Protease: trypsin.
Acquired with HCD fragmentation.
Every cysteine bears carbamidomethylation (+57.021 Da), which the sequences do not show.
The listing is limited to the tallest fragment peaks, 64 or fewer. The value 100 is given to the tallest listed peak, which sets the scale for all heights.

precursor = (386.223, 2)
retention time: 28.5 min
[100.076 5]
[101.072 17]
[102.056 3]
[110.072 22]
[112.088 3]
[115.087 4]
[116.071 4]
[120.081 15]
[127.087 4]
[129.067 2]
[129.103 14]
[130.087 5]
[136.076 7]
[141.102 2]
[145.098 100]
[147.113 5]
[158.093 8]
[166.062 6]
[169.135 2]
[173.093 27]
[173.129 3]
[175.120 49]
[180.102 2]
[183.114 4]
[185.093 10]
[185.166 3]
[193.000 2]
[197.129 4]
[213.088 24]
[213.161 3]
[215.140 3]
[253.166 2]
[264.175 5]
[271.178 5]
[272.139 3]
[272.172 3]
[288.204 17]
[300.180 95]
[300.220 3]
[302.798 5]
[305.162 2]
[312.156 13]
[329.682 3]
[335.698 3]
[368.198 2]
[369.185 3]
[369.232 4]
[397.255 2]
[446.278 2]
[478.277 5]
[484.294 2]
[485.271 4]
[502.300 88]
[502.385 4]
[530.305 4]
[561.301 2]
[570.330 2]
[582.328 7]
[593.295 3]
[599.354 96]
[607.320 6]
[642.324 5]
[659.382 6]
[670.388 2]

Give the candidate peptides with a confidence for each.
TAPDVLR
Confidence: 95%

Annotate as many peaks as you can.
145.10: a2 | 599.35: y5 | 300.18: y5²⁺ | 502.30: y4 | 175.12: y1 | 173.09: b2 | 213.09: internal-PD | 288.20: y2 | 312.16: internal-PDV | 185.09: internal-PD-CO | 158.09: y1-NH3 | 582.33: y5-NH3 | 271.18: y2-NH3 | 485.27: y4-NH3 | 185.17: internal-VL-CO | 213.16: internal-VL | 112.09: R-NH3 immonium | 335.70: y6²⁺ | 670.39: y6 | 484.29: y4-H2O

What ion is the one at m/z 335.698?
You are looking at y6²⁺ at m/z 335.698, which corresponds to the last 6 residues (APDVLR), charge 2+.